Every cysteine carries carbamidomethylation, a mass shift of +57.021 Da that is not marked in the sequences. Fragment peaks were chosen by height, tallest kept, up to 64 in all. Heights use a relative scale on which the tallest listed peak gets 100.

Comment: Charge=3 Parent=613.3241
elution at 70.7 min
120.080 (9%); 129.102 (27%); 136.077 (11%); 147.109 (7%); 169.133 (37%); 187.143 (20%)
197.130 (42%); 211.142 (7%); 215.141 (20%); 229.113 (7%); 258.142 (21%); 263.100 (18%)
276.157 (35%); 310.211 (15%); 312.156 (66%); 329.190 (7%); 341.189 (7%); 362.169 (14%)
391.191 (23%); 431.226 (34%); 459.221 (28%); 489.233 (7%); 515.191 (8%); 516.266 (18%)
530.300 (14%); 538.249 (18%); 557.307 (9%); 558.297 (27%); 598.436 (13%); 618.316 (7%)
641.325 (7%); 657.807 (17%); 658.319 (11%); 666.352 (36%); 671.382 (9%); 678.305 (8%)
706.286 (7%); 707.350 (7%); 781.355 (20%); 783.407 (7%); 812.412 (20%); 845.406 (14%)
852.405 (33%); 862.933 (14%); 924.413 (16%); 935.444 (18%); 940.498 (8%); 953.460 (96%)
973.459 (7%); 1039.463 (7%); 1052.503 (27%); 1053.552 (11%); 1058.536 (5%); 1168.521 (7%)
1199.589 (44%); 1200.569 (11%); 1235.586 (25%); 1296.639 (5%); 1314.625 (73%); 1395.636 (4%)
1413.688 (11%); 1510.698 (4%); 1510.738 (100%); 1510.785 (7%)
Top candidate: ITLPVDFVTADKFDEK (confidence 99%)
Modified residues: none; Theoretical neutral mass: 1836.9509 Da; Precursor mass error: -0.3 ppm; Bond coverage: 12 of 15; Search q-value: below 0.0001; Stretches of unproven order: F7-V8, F13-D14, E15-K16
Labelled peaks:
mz,ion
276.157,y_2 +EK
538.249,y_4 +FD
666.352,y_5 +K
391.191,y_6 2+ +D
852.405,y_7 +A
953.460,y_8 +T
1199.589,y_10 +FV
1314.625,y_11 +D
657.807,y_11 2+
1413.688,y_12 +V
707.350,y_12 2+
1510.738,y_13 +P
812.412,y_14 2+ +L
862.933,y_15 2+ +T
215.141,b_2 +IT
129.102,y_1-H2O
258.142,y_2-H2O
935.444,y_8-H2O
197.130,b_2-H2O
310.211,b_3-H2O
187.143,a_2
211.142,internal-LP
263.100,internal-DF
312.156,internal-PVD
362.169,internal-VDF
459.221,internal-PVDF
120.080,Imm-F

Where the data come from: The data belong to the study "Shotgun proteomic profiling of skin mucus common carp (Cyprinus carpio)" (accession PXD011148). Species of origin: Cyprinus carpio. Recorded for this sample: material: skin mucus; treatment: Ichthyophthirius multifiliis exposure by cohabitation; time: 1 day post-exposure; group: exposed 1 day. The proteins underwent trypsin digestion. Spectra were acquired on TripleTOF 5600.